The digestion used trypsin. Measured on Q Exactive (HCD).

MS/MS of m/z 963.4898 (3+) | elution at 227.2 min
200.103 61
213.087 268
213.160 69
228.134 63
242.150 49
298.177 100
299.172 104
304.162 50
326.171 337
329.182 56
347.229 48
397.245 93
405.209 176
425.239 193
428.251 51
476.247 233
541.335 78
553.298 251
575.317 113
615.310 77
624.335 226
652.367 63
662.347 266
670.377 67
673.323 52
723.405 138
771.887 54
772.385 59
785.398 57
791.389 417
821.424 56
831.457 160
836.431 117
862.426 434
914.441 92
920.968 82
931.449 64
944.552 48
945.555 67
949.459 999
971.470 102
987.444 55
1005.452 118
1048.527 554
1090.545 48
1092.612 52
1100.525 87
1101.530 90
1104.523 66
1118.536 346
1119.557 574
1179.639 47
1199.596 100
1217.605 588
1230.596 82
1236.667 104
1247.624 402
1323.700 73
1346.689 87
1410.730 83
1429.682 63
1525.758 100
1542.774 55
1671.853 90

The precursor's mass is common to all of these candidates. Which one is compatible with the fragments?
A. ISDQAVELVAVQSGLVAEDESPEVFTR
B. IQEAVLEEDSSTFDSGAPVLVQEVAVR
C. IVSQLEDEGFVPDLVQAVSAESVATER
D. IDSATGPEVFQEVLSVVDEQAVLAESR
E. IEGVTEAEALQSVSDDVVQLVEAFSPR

C (IVSQLEDEGFVPDLVQAVSAESVATER).

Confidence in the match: 0.99
Peak identities: {"304.16": "y2", "405.21": "y3", "476.25": "y4", "575.32": "y5", "662.35": "y6", "791.39": "y7", "862.43": "y8", "949.46": "y9", "1048.53": "y10", "1119.56": "y11", "1247.62": "y12", "1346.69": "y13", "1671.85": "y16", "836.43": "y16 2+", "213.16": "b2", "428.25": "b4", "541.34": "b5", "670.38": "b6", "785.40": "b7", "914.44": "b8", "971.47": "b9", "1118.54": "b10", "1217.61": "b11", "1429.68": "b13", "1542.77": "b14", "931.45": "y9-H2O", "1230.60": "y12-NH3", "615.31": "y12-H2O 2+", "652.37": "b6-H2O", "1100.53": "b10-H2O", "1199.60": "b11-H2O", "1090.55": "a10", "200.10": "internal QA", "213.09": "internal PD", "228.13": "internal VQ", "242.15": "internal QL", "299.17": "internal VQA", "326.17": "internal PDL", "329.18": "internal SQL", "425.24": "internal VPDL", "553.30": "internal PDLVQ", "624.34": "internal PDLVQA", "1101.53": "b10-H2O 13C"}